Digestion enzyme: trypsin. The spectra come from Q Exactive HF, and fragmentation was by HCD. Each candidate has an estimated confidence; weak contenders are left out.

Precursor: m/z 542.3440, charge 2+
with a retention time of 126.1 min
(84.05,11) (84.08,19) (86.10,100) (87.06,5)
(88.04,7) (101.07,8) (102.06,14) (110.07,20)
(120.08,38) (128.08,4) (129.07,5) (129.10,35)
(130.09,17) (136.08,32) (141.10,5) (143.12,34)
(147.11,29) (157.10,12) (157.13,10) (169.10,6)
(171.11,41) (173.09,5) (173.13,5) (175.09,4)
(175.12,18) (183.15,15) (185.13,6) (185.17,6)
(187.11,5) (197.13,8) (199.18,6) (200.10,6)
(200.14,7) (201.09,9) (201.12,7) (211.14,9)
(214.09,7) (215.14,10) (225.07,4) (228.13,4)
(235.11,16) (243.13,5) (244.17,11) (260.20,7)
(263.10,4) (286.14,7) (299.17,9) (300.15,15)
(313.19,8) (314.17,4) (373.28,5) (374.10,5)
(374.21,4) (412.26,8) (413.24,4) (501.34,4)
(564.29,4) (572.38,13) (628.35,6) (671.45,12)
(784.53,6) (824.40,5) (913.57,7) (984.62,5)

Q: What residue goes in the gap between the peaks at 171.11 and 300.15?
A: The gap amounts to 129.04; the matching residue is glutamate (E) at residue mass 129.04.

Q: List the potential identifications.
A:
* VAEIVAQLIK - 99%

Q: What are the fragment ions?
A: [(147.11, "y1"), (260.20, "y2"), (373.28, "y3"), (501.34, "y4"), (572.38, "y5"), (671.45, "y6"), (784.53, "y7"), (913.57, "y8"), (984.62, "y9"), (171.11, "b2"), (300.15, "b3"), (413.24, "b4"), (129.10, "y1-H2O"), (130.09, "y1-NH3"), (143.12, "a2"), (299.17, "int. VAQ"), (313.19, "int. AQL"), (314.17, "int. AEI"), (412.26, "int. IVAQ"), (84.05, "immonium E-H2O"), (84.08, "immonium K-NH3"), (86.10, "immonium L/I"), (101.07, "immonium Q"), (102.06, "immonium E")]

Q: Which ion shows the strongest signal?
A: Identity of m/z 86.10: immonium L/I - the immonium ion of leucine or isoleucine.

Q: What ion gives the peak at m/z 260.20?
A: Ion y2 is the peak at m/z 260.20: the last 2 residues (IK), charge 1+.

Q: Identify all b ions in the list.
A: b2, b3 and b4.